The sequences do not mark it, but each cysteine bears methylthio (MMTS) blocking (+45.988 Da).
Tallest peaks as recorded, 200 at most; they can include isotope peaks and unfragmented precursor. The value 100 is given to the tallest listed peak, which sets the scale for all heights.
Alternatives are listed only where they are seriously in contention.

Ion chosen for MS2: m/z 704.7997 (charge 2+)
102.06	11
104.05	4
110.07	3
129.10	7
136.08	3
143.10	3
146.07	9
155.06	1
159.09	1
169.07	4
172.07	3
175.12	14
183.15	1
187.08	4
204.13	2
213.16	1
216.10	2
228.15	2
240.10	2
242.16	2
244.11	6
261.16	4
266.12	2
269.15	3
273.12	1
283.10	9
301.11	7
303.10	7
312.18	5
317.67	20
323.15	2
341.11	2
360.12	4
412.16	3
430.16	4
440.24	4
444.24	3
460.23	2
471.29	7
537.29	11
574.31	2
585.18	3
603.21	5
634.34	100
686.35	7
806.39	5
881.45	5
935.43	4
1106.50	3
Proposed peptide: (+42.01)-MEGNEGDPPGAHR
Confidence: 0.99
Backbone bonds with an ion: 9 of 12; Order not fixed by the main ion series: M1-E2, G6-D7, G10-A11
Assigned peaks:
175.12	y1
312.18	y2
440.24	y4
537.29	y5
634.34	y6
317.67	y6++
806.39	y8
935.43	y9
1106.50	y11
303.10	b2
360.12	b3
603.21	b5
146.07	a1
172.07	internal-GN
283.10	internal-EGN-H2O
301.11	internal-EGN
460.23	internal-PPGAH
102.06	imm. E
104.05	imm. M
110.07	imm. H

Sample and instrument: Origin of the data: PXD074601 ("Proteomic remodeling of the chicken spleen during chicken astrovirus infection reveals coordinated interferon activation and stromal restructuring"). The sample material stems from Gallus gallus. Cleaved with trypsin. Analysis was carried out on Q Exactive.